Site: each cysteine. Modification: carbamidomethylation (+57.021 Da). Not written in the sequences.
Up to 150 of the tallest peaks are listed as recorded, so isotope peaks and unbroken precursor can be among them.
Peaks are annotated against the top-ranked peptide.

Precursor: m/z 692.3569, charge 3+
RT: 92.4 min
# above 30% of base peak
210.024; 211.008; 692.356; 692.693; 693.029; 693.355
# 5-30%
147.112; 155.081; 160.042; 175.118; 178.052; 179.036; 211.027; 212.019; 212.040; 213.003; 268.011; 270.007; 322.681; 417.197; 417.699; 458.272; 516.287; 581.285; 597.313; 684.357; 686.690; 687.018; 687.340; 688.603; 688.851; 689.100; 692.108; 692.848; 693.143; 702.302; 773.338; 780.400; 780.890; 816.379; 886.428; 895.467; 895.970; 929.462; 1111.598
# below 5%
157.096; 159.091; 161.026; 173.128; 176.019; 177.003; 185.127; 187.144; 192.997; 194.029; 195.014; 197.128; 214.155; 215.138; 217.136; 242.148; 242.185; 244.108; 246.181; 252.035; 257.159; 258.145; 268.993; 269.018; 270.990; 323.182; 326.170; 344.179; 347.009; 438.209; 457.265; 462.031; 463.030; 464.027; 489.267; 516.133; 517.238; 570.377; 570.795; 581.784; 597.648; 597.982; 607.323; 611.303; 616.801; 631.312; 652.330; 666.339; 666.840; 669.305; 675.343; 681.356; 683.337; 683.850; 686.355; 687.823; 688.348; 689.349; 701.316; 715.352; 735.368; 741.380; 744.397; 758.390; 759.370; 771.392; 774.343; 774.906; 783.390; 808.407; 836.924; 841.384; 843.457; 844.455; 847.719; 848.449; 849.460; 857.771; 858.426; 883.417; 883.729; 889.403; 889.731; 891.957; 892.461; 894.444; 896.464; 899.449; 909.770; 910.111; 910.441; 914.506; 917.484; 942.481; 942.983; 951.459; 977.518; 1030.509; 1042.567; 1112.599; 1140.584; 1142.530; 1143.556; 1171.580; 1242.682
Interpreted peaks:
175.118,y(1)
516.287,y(4)
631.312,y(5)
744.397,y(6)
843.457,y(7)
914.506,y(8)
1242.682,y(11)
808.407,y(14)++
417.197,b(6)++
517.238,b(8)++
581.285,b(9)++
616.801,b(10)++
666.339,b(11)++
780.400,b(13)++
836.924,b(14)++
735.368,y(13)-NH3++
886.428,b(7)-H2O
1143.556,b(9)-H2O
771.392,b(13)-H2O++
686.355,parent-H2O+++
686.690,parent-NH3+++
692.356,parent+++
417.699,b(6)++ M+1
581.784,b(9)++ M+1
666.840,b(11)++ M+1
692.693,parent+++ M+1
693.029,parent+++ M+2
844.455,y(7) M+1
Leading candidate: FRREEDAEKAVIDLNNR
Match confidence: firm
Theoretical neutral mass: 2074.0556 Da; Mass error: -3.2 ppm; Backbone bonds with an ion: 10 of 16; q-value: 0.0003; Order taken from the database: F1-R3, E4-D6, A7-E8

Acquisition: Species listed for the study: Homo sapiens and Mus musculus. The enzyme used for digestion was trypsin. Acquisition instrument: Q Exactive.